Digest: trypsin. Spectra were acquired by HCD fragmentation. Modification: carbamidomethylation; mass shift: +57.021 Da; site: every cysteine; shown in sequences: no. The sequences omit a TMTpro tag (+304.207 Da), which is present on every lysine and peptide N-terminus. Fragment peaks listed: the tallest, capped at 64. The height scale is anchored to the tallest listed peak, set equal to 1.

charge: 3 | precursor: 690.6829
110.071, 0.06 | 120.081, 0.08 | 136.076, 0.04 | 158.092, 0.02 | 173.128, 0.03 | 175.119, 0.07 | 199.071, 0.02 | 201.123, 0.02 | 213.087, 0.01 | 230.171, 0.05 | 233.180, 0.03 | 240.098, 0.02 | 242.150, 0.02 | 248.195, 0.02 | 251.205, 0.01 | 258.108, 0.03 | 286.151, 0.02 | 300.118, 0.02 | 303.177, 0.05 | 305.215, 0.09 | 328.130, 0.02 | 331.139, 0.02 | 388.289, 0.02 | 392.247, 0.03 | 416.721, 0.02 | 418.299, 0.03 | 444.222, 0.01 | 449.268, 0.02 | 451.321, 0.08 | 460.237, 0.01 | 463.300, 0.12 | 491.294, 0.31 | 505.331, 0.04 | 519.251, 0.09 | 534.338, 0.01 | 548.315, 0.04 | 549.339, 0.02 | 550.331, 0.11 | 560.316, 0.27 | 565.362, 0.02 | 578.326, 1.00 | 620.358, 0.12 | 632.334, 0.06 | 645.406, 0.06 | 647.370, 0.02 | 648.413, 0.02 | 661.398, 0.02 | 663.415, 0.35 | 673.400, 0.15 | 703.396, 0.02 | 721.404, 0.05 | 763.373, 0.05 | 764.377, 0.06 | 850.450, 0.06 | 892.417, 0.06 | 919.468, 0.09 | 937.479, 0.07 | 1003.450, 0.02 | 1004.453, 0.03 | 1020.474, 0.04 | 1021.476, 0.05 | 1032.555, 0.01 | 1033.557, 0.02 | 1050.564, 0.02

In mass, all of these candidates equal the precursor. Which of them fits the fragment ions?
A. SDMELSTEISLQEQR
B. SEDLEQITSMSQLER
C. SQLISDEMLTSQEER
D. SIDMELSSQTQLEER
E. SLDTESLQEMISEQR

SLDTESLQEMISEQR, choice E.

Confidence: confident
Annotated peaks: 158.092 is y1-NH3; 175.119 is y1; 286.151 is y2-NH3; 303.177 is y2; 305.215 is intact tag; 392.247 is b1; 505.331 is b2; 519.251 is y4; 620.358 is b3; 632.334 is y5; 703.396 is b4-H2O; 721.404 is b4; 763.373 is y6; 850.450 is b5; 892.417 is y7; 919.468 is b6-H2O; 937.479 is b6; 1003.450 is y8-NH3; 1004.453 is y8-NH3 iso1; 1020.474 is y8; 1032.555 is b7-H2O; 1033.557 is b7-H2O iso1; 1050.564 is b7